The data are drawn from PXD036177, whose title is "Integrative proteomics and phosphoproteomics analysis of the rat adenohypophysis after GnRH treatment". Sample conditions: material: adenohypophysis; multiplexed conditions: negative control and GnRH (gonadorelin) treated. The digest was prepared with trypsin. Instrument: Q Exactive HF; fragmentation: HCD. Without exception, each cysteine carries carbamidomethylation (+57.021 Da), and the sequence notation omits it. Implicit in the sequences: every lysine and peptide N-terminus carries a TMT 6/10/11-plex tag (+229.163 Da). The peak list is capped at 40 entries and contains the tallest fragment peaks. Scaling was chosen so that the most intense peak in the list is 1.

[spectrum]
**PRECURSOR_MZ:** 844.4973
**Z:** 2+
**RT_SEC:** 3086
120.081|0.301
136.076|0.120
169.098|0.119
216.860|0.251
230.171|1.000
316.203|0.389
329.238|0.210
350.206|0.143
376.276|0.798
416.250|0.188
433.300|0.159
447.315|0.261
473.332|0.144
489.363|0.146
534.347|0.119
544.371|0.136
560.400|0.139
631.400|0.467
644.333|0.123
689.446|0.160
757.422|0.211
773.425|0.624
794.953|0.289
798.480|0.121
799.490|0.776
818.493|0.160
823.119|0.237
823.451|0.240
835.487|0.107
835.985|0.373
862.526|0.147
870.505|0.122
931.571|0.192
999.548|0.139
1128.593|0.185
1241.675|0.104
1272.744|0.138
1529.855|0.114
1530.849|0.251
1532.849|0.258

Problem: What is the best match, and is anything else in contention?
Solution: WNNLLEEIAK
Probability: 99%

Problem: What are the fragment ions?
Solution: 230.171 [whole tag], 376.276 [y1], 416.250 [b1], 447.315 [y2], 560.400 [y3], 644.333 [b3], 689.446 [y4], 757.422 [b4], 818.493 [y5], 835.487 [precursor-H2O(2+)], 835.985 [precursor-NH3(2+)], 870.505 [b5], 931.571 [y6], 999.548 [b6], 1128.593 [b7], 1241.675 [b8], 1272.744 [y9]

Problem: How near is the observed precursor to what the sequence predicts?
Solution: Theoretical m/z 844.4928; mass error +5.3 ppm.

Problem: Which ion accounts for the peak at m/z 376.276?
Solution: m/z 376.276, ion y1, the last residue (K), charge 1+.

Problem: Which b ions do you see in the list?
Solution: b1, b3, b4, b5, b6, b7 and b8.

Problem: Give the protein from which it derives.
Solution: Spectrin repeat containing nuclear envelope protein 1 (Syne1, A0ABK0LEP2), residues 7223 to 7232; number of other genes with the same peptide: 1.